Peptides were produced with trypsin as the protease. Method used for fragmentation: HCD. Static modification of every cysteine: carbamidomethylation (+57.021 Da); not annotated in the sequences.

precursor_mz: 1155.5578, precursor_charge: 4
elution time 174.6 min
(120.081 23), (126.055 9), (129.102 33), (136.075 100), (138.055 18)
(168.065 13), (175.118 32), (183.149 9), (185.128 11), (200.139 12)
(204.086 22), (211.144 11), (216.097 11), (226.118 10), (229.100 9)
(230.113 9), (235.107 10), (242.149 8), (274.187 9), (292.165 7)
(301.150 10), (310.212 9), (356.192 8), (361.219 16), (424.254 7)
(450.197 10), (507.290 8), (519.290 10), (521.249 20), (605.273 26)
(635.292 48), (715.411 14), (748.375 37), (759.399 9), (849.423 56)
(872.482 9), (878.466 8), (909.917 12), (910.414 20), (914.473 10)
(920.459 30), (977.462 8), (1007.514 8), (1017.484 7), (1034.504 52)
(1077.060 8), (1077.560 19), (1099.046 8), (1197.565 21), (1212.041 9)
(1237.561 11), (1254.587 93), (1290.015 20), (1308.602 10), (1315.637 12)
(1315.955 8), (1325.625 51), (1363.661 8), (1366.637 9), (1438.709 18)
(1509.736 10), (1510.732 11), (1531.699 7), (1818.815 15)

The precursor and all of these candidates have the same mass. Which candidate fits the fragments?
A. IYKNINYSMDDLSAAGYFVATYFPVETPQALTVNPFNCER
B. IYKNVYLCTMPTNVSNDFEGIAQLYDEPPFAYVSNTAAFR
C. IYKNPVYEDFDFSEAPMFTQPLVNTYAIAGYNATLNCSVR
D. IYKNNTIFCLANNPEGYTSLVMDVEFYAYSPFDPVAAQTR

Which one? C, IYKNPVYEDFDFSEAPMFTQPLVNTYAIAGYNATLNCSVR.

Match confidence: confident
Fragment matches:
ion	m/z
y1+	175.118
y2+	274.187
y3+	361.219
y4+	521.249
y5+	635.292
y6+	748.375
y7+	849.423
y8+	920.459
y9+	1034.504
y10+	1197.565
y11+	1254.587
y12+	1325.625
y13+	1438.709
y14+	1509.736
y20++	1099.046
b4+	519.290
b6+	715.411
b7+	878.466
b8+	1007.514
b12+	1531.699
b15+	1818.815
b15++	909.917
b20++	1212.041
b23++	1366.637
y9-NH3+	1017.484
y11-NH3+	1237.561
y12-NH3+	1308.602
internal PL-CO	183.149
internal AI	185.128
internal PL	211.144
internal NT	216.097
internal QP	226.118
internal PM	229.100
internal TQ	230.113
internal FS	235.107
internal IAG	242.149
internal YK	292.165
internal PLV	310.212
internal PLVN	424.254
internal NTYA	450.197
internal PMFTQ	605.273
imm F	120.081
imm Y	136.075
b15++ 13C	910.414
y14+ 13C	1510.732